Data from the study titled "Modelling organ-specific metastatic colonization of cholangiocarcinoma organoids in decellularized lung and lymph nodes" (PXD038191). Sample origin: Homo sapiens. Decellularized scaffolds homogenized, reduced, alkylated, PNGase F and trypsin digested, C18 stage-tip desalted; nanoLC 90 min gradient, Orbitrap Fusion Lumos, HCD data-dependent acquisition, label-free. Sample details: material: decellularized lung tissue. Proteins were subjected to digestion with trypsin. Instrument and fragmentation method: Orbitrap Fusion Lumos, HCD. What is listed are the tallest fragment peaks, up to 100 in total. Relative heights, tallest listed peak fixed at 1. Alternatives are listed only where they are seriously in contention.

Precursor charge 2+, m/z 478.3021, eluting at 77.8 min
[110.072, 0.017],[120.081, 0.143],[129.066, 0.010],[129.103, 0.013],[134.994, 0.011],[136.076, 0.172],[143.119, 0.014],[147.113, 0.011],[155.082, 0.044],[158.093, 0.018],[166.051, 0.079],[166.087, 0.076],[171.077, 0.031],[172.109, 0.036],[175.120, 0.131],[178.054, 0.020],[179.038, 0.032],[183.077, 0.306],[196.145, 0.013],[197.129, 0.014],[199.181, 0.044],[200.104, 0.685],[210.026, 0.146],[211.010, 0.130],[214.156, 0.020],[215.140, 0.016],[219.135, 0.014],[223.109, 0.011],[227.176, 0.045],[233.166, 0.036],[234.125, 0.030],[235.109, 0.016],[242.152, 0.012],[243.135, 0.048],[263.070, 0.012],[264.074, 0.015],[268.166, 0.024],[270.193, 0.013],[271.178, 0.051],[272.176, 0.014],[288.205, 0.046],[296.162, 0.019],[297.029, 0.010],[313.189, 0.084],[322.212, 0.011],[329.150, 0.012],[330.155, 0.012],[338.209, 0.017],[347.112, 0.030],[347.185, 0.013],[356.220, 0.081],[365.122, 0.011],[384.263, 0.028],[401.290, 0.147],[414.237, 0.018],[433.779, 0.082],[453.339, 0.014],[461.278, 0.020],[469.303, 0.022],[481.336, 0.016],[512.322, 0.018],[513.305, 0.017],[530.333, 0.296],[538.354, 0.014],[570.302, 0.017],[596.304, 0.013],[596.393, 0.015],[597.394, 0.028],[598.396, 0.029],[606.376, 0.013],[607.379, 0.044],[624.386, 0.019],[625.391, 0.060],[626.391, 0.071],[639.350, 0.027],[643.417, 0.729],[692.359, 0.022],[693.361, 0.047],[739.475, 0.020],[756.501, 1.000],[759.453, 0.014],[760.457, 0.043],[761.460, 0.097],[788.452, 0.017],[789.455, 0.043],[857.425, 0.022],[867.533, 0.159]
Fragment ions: 175.12 = y1 +R, 288.21 = y2 +L, 401.29 = y3 +I, 530.33 = y4 +E, 643.42 = y5 +L, 322.21 = y5++, 756.50 = y6 +I, 200.10 = b2 +AQ, 313.19 = b3 +I, 158.09 = y1-NH3, 270.19 = y2-H2O, 271.18 = y2-NH3, 384.26 = y3-NH3, 512.32 = y4-H2O, 513.31 = y4-NH3, 626.39 = y5-NH3, 739.48 = y6-NH3, 867.53 = y7-NH3, 433.78 = y7-H2O++, 183.08 = b2-NH3, 296.16 = b3-NH3, 172.11 = a2, 199.18 = internal-IL-CO, 214.16 = internal-QI-CO, 215.14 = internal-LE-CO, 227.18 = internal-IL, 242.15 = internal-QI, 243.14 = internal-LE, 338.21 = internal-ILE-H2O, 356.22 = internal-ILE, 469.30 = internal-ILEI
Best candidate: AQILEILR
Probability: 98%
Formula: C43H78N12O12 | Monoisotopic mass: 954.5862 Da | Backbone bonds with an ion: 6 of 7 | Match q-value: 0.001 | Residues the ladder does not order: A1-Q2